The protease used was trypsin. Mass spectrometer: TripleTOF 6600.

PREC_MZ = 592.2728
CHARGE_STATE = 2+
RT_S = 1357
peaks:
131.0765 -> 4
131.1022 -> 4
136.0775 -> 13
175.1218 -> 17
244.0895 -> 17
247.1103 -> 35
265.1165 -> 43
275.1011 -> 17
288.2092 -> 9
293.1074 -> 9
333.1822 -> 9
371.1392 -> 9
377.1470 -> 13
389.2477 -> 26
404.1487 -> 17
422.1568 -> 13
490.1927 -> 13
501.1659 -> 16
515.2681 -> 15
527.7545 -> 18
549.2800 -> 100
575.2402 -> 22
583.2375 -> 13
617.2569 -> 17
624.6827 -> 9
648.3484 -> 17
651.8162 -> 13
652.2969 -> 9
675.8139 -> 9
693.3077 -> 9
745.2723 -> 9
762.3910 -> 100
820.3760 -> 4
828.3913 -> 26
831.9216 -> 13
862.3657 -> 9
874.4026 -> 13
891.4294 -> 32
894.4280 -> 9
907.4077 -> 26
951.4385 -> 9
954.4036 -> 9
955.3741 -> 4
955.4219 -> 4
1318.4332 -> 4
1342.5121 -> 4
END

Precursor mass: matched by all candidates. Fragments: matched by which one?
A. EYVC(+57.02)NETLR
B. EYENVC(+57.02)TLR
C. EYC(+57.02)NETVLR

Answer: B, EYENVC(+57.02)TLR. Ion matches (b and y): 5 for A, 9 for B and 4 for C.

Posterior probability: 99%
Assigned peaks:
y1: 175.1218
y3: 389.2477
y4: 549.2800
y5: 648.3484
y6: 762.3910
y7: 891.4294
y8++: 527.7545
b2: 293.1074
b3: 422.1568
y7-NH3: 874.4026
b2-H2O: 275.1011
b3-H2O: 404.1487
b5-H2O: 617.2569
a2: 265.1165
Y immonium: 136.0775